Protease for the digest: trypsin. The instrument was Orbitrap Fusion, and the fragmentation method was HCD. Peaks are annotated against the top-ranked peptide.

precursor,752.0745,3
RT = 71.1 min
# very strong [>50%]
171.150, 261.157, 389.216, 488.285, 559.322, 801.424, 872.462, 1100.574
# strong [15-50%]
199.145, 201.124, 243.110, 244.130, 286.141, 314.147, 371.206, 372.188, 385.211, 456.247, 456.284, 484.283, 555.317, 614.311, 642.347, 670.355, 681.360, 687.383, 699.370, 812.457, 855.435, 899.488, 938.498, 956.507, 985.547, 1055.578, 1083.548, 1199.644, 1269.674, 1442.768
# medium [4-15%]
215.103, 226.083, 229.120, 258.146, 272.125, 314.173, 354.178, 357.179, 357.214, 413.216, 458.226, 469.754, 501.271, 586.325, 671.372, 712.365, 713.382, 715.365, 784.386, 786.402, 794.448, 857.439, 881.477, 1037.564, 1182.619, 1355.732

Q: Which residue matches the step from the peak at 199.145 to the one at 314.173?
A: Observed difference: 115.028. Matching residue: aspartate (D). Residue mass: 115.027.

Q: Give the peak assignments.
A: 261.16 [y2] | 389.22 [y3] | 488.29 [y4] | 559.32 [y5] | 687.38 [y6] | 801.42 [y7] | 872.46 [y8] | 985.55 [y9] | 1100.57 [y10] | 1199.64 [y11] | 1355.73 [y13] | 1442.77 [y14] | 199.15 [b2] | 314.17 [b3] | 484.28 [b5] | 555.32 [b6] | 642.35 [b7] | 699.37 [b8] | 812.46 [b9] | 899.49 [b10] | 956.51 [b11] | 1055.58 [b12] | 1269.67 [b14] | 244.13 [y2-17] | 371.21 [y3-18] | 372.19 [y3-17] | 670.36 [y6-17] | 855.44 [y8-17] | 1083.55 [y10-17] | 1182.62 [y11-17] | 681.36 [b8-18] | 794.45 [b9-18] | 881.48 [b10-18] | 938.50 [b11-18] | 1037.56 [b12-18] | 171.15 [a2] | 456.28 [a5] | 671.37 [a8] | 201.12 [IS internal] | 215.10 [VD internal] | 229.12 [DL internal] | 243.11 [NQ internal] | 258.15 [SGI internal] | 272.13 [VDG internal] | 286.14 [DGL internal] | 314.15 [ANQ internal] | 357.18 [DGLA internal] | 357.21 [ISGV internal] | 385.21 [VDGL internal] | 413.22 [NQAV internal]

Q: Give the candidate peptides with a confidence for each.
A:
#1 VVDGLASGISGVVDLANQAVQNK (prob. 99%)

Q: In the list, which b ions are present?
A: b2, b3, b5, b6, b7, b8, b9, b10, b11, b12 and b14.

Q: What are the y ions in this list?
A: y2, y3, y4, y5, y6, y7, y8, y9, y10, y11, y13 and y14.

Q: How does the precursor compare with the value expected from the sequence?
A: theoretical_mz=752.0728; error=+2.3 ppm.